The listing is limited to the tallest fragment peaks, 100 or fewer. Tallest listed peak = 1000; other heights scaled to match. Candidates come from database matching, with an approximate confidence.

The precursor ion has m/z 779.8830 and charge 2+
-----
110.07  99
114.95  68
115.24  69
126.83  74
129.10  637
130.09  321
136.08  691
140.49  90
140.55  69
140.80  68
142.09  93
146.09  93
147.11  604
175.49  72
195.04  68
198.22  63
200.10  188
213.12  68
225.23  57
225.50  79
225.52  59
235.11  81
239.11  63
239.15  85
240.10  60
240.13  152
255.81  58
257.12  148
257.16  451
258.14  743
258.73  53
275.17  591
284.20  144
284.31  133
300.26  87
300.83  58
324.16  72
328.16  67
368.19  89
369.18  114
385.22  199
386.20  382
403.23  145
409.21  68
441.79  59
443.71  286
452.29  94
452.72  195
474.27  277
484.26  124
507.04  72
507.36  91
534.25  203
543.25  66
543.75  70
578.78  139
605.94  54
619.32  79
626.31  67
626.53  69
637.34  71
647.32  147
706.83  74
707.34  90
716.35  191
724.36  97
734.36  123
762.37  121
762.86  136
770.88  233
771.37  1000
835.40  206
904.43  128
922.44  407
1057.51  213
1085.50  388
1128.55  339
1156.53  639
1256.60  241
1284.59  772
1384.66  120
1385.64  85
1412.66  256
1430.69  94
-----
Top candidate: RAAGQYSTSYAQQK 99%
Modifications: none; Elemental formula: C66H103N21O23; Backbone bonds with an ion: 9 of 13; Order not fixed by the main ion series: R1-Q5
Annotation:
  129.10 y1-18
  130.09 y1-17
  136.08 imm Y
  147.11 y1
  200.10 internal AQ
  235.11 internal YA
  257.12 internal QQ
  257.16 y2-18
  258.14 y2-17
  275.17 y2
  328.16 internal AQQ
  385.22 y3-18
  386.20 y3-17
  403.23 y3
  409.21 b8-18^2+
  452.72 b9-18^2+
  474.27 y4
  484.26 b5
  534.25 b10-18^2+
  543.25 b10^2+
  543.75 b10^2+ isotope
  578.78 b11^2+
  637.34 y5
  647.32 b6
  706.83 b13^2+
  707.34 y6-17
  716.35 b7-18
  724.36 y6
  734.36 b7
  770.88 precursor-18^2+
  771.37 precursor-17^2+
  835.40 b8
  904.43 b9-18
  922.44 b9
  1057.51 y9-18
  1085.50 b10
  1156.53 b11
  1256.60 a12
  1284.59 b12
  1384.66 y13-18
  1385.64 y13-17
  1412.66 b13

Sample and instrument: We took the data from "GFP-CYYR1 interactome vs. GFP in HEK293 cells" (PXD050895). Sample origin: Homo sapiens. Recorded for this sample: strain: HEK293; material: cell lysate; extract: GFP-Trap affinity pull-down. Digestion of the proteins employed trypsin. Instrument and fragmentation method: Q Exactive HF-X, HCD.